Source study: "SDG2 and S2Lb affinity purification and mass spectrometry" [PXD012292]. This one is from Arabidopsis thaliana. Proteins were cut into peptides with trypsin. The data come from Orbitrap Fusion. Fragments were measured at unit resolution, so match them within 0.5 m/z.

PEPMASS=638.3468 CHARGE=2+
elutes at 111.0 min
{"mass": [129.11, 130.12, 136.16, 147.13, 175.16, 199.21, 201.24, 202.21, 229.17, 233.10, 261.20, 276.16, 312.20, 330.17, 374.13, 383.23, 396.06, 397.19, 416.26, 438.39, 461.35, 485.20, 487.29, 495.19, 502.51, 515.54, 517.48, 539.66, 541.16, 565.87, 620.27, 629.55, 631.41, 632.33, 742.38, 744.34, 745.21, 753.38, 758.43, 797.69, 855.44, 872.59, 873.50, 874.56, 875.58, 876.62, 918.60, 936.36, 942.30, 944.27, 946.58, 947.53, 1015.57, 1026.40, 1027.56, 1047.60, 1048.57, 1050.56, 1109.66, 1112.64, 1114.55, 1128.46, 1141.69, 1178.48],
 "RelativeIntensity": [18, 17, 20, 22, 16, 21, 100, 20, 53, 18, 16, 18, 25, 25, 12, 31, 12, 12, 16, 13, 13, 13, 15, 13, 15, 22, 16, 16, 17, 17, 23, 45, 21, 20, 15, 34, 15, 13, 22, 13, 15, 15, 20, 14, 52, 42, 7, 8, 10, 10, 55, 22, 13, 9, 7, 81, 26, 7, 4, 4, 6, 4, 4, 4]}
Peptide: DLTAMLEILEK, 99%
Mods: none
Molecular formula: C56H98N12O19S
Share of listed intensity explained: 51%
Cleavages seen: 7 of 10
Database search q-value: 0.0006
Observed mass: 1274.679 Da
Order taken from the database: D1-L2, E7-L9
Peak annotations: {"201.24": "a2", "1047.60": "y9", "946.58": "y8", "229.17": "b2", "875.58": "y7", "629.55": "prec-H2O^2+", "744.34": "y6", "383.23": "b4-H2O", "1048.57": "y9 isotope", "330.17": "b3", "312.20": "b3-H2O", "947.53": "y8 isotope", "147.13": "y1", "631.41": "y5", "129.11": "y1-H2O", "276.16": "y2", "745.21": "y6 isotope", "438.39": "y7^2+", "1112.64": "b10-NH3"}